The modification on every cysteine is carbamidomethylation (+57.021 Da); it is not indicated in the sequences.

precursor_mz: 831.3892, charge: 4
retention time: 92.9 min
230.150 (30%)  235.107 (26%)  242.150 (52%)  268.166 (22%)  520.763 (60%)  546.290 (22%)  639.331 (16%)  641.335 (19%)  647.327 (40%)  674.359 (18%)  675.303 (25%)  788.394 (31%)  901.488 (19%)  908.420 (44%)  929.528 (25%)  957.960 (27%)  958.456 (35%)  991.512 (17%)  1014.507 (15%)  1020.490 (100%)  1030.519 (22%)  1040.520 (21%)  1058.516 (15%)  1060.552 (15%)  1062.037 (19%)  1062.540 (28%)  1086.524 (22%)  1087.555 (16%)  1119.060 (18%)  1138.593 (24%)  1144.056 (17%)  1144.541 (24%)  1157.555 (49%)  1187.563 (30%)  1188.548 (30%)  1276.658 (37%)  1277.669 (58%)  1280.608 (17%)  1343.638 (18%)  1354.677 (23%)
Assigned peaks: y5 = 647.327, y8 = 1020.490, y9 = 1157.555, y10 = 1343.638, y14 2+ = 908.420, y15 2+ = 957.960, y16 2+ = 1014.507, y18 2+ = 1086.524, y19 2+ = 1144.056, y20 2+ = 1187.563, y21 2+ = 1280.608, b2 = 242.150, y15 2+ M+1 = 958.456
Leading candidate: LQMNFEWSDGSLVSFTHWHPFEPNNFR (probable, 90%)
Modified residues: none | Chemical formula: C154H208N40O42S | Calculated monoisotopic mass: 3321.5091 Da | Mass error: +5.6 ppm | Explained intensity: 41% | Bond coverage: 12 of 26 | Source protein: C-type mannose receptor 2 (MRC2, Q9UBG0) | Species: Homo sapiens | Order not fixed by the main ion series: L1-Q2, M3-E6, G10-S11, S14-H17, P20-E22, P23-R27

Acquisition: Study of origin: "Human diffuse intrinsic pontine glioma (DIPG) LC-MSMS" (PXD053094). The sample was taken from Homo sapiens. The study examines how H3.3K27M oncohistones drive CREB5/ID1 expression to sustain stem-like states in diffuse intrinsic pontine glioma cells, and how CREB5 cooperates with BRG1. Flag-tag immunoprecipitation coupled with mass spectrometry was used to identify interaction partners of a Flag-tagged bait, compared with an empty-vector control. Conditions of this sample: material: anti-Flag immunoprecipitate from whole-cell lysate; extract: Flag affinity pull-down, SDS-PAGE gel bands. Protease: trypsin. Note that the data were acquired on Q Exactive HF with HCD fragmentation.